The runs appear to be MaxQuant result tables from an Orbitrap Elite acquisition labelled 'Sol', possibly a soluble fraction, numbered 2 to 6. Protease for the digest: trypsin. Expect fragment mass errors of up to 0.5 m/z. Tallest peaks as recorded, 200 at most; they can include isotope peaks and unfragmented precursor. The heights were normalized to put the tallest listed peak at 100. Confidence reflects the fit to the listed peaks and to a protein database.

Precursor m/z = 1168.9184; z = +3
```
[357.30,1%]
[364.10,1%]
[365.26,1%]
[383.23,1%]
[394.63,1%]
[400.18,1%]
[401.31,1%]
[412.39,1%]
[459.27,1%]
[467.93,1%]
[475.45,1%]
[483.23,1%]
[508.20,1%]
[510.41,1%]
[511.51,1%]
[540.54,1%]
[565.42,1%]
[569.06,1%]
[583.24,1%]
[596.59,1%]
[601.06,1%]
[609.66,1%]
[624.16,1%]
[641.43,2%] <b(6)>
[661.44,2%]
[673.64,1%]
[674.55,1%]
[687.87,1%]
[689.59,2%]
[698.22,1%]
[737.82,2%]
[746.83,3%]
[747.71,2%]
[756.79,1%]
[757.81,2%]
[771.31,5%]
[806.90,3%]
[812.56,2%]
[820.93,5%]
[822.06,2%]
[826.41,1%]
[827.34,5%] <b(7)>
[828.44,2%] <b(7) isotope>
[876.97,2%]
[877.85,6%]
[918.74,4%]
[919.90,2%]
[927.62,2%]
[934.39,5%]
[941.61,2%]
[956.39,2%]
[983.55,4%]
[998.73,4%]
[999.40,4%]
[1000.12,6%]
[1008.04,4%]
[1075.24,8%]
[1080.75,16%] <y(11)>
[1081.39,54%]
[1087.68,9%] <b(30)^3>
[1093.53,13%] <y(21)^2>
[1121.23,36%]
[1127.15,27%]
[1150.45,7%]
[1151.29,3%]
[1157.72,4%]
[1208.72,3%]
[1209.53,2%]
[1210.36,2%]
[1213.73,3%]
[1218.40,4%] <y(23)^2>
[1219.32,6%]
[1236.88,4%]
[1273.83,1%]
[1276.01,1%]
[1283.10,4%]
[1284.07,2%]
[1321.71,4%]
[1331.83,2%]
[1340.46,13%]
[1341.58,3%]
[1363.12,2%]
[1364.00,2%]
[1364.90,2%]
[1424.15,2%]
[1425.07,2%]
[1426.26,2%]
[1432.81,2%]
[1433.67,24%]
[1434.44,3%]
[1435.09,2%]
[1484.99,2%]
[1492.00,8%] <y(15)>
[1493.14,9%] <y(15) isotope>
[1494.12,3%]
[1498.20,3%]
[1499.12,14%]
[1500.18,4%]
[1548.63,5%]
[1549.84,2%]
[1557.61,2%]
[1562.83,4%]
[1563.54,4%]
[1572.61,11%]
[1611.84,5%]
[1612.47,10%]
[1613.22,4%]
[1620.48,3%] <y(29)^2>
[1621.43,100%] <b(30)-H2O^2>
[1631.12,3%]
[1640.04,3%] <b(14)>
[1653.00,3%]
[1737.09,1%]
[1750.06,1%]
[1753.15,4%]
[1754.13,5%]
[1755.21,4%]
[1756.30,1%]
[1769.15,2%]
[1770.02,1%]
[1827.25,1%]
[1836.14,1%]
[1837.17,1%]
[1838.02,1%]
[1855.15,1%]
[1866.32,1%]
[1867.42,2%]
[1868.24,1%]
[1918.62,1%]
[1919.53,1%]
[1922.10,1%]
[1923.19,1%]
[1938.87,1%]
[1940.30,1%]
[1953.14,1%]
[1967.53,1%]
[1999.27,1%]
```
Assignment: AGHPFMWNEHLGYVLTC(cam)PSNLGTGLRGGVHVK [almost certain]
Formula: C157H238N46O42S2; Precursor error: -0.3 ppm; Matched intensity: 29%; Bonds covered: 9 of 31